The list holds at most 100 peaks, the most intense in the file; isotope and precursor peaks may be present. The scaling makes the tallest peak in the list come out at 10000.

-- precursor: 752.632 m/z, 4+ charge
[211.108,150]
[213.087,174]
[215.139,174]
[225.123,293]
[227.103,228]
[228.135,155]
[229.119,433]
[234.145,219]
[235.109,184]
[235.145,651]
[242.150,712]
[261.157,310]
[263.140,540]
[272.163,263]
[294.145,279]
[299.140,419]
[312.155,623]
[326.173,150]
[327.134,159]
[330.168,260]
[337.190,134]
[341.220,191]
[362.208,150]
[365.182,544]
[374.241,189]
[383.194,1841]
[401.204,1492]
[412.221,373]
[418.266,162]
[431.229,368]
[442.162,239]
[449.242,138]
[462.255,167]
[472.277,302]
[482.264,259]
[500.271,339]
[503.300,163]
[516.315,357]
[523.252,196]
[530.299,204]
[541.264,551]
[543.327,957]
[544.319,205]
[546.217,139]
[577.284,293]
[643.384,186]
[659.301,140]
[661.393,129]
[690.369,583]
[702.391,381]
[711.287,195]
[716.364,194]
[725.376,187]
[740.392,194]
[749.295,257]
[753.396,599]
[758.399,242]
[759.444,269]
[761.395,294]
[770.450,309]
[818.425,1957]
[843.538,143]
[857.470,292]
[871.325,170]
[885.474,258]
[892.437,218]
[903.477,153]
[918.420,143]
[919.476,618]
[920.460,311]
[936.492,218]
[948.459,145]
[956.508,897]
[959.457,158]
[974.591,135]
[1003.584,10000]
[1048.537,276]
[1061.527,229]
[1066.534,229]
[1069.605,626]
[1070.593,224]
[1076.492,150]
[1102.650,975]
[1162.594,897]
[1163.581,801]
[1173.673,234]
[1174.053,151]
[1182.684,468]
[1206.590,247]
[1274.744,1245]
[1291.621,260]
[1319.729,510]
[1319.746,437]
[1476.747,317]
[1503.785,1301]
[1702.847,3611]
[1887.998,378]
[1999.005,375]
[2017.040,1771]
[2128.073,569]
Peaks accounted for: 261.157 = y3 +GGK, 374.241 = y4 +L, 516.315 = y6 +AA, 702.391 = y7 +W, 936.492 = y9 +SF, 1162.594 = y11 +PE, 1291.621 = y12 +E, 1476.747 = y14 +GK, 1702.847 = y16 +PE, 1174.053 = y23++, 263.140 = b2 +YV, 362.208 = b3 +V, 449.242 = b4 +S, 661.393 = b6 +VL, 903.477 = b9 +GGQ, 1206.590 = b12 +STD, 919.476 = y9-NH3, 431.229 = b4-H2O, 530.299 = b5-H2O, 643.384 = b6-H2O, 885.474 = b9-H2O, 235.145 = a2, 228.135 = internal LGG, 242.150 = internal ALG, 312.155 = internal DVP, 326.173 = internal VPE, 383.194 = internal VPEG, 412.221 = internal PEGK, 541.264 = internal PEGKE
Likeliest peptide: YVVSVLGGQSTDVPEGKEPESFWAALGGK
Chance of being right: 99%
Runners-up: none
Molecular formula: C136H207N33O44
Calculated monoisotopic mass: 3006.4975 Da
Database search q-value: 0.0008
Observed mass: 3006.499 Da
Order not fixed by the main ion series: Y1-V2, V5-L6, G7-Q9, S10-D12, P14-E15, G16-K17, P19-E20, S21-F22, G27-K29

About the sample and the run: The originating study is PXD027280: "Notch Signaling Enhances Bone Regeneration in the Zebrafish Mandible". The sample originates from Danio rerio. Enzymatic digestion was performed using trypsin. The data come from Q Exactive HF. Peaks come from MaxQuant's processed lists, in which most multiply charged fragments are given as 1+.